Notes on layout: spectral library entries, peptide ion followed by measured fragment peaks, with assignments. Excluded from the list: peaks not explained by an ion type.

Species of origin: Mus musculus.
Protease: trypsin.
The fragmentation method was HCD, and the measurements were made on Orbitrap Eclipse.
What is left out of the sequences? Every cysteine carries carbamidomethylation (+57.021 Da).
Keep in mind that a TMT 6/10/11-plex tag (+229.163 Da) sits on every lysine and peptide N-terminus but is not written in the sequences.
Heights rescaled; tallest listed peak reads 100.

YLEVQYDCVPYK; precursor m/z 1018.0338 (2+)
133.0430 3 imm C(cam)
136.0756 8 imm Y
228.1340 4 internal-VQ
230.1700 100 cleaved tag
243.1337 4 internal-LE
365.2384 22 a1
376.2756 31 y1
393.2334 43 b1
407.1559 3 internal-QYD
439.1280 3 internal-YDC
478.3224 8 a2
506.3173 25 b2
539.3388 8 y2
607.3650 14 a3
635.3599 60 b3
636.3917 46 y3
706.4331 5 a4
734.4283 21 b4
735.4601 3 y4
834.4919 5 a5
862.4861 15 b5
1025.5498 3 b6
1140.5763 14 b7
1272.6108 6 a8
1300.6056 5 b8
Posterior probability: 0.99

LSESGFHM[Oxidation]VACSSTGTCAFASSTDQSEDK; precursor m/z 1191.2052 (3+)
110.0713 64 imm H
120.0807 14 imm F
133.0430 7 imm C(cam)
230.1700 77 cleaved tag
232.0748 7 internal-AC
315.2592 11 a1
343.2542 16 b1
376.2755 47 y1
430.2860 11 b2
491.3022 13 y2
494.2582 54 b7²⁺
531.3341 7 a3
559.3286 20 b3
567.7759 19 b8²⁺
620.3451 8 y3
646.3606 15 b4
685.3711 5 b5-H2O
703.3819 56 b5
707.3770 13 y4
818.4100 9 y5-NH3
822.4551 54 a6
835.4348 8 y5
850.4499 100 b6
950.4626 5 y6
959.5137 15 a7
987.5084 25 b7
1070.5455 12 b8-CH4SO
1169.6149 5 b9-CH4SO
1225.5734 5 y9
1296.6101 4 y10
Posterior probability: 0.99

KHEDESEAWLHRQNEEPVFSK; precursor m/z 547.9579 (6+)
110.0714 11 imm H
120.0808 82 imm F
159.0917 35 imm W
230.1701 26 cleaved tag
323.5236 10 b4³⁺
362.7471 10 b2²⁺
376.2757 47 y1
427.2681 8 b3²⁺
463.3076 100 y2
484.7818 30 b4²⁺
581.3026 7 y8-NH3²⁺
592.3655 8 y3-H2O
592.8192 11 b6²⁺
610.3759 46 y3
657.3403 40 b7²⁺
692.8586 50 b8²⁺
740.3834 7 b14³⁺
740.7170 12 b14³⁺ 13C
783.3975 8 b15³⁺
783.7311 16 b15³⁺ 13C
785.8981 10 b9²⁺
786.3993 12 b9²⁺ 13C
826.4111 9 b16³⁺
826.7455 15 b16³⁺ 13C
Posterior probability: 0.99